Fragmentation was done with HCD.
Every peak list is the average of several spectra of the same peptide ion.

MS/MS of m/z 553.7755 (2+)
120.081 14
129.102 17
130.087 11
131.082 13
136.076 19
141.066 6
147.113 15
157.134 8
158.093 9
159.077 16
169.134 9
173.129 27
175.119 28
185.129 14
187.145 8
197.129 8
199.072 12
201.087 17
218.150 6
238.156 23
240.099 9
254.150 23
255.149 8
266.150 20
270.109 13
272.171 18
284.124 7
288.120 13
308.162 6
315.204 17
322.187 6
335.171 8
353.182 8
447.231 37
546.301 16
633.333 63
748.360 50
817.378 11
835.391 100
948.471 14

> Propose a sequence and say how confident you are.
ASLSDSVSNAR [high, 99%]

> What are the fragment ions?
y8+ at 835.391; y6+ at 633.333; y7+ at 748.360; y4+ at 447.231; y1+ at 175.119; b3-H2O+ at 254.150; y5+ at 546.301; b2+ at 159.077; y9+ at 948.471; a2+ at 131.082; y8-H2O+ at 817.378; y1-NH3+ at 158.093; b3-H2O+ isotope at 255.149; b2-H2O+ at 141.066; y6-H2O++ at 308.162

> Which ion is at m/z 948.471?
The peak at m/z 948.471 belongs to y9+, i.e. the last 9 residues (LSDSVSNAR), charge 1+.

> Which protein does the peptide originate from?
Chromosome partition protein MukB (mukB, P22523), residues 567 to 577.